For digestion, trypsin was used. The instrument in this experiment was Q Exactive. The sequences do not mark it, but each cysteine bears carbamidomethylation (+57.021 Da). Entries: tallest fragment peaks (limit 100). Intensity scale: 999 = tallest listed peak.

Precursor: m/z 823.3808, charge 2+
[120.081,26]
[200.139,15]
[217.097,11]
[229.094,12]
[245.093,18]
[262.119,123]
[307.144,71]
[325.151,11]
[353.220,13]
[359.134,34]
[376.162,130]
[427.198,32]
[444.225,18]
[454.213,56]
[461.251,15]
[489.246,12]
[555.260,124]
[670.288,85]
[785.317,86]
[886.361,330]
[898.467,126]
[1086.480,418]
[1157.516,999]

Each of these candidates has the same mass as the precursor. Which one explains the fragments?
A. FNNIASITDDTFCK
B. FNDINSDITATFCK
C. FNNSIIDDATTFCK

A, sequence FNNIASITDDTFCK. Matched b and y fragment ions: 11 for A, 4 for B and 5 for C.

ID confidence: confident
Fragment annotation: y2 307.144, y3 454.213, y4 555.260, y5 670.288, y6 785.317, y7 886.361, y9 1086.480, y10 1157.516, b2 262.119, b3 376.162, b4 489.246, b2-NH3 245.093, b3-NH3 359.134, a4 461.251, internal NN 229.094, Imm-F 120.081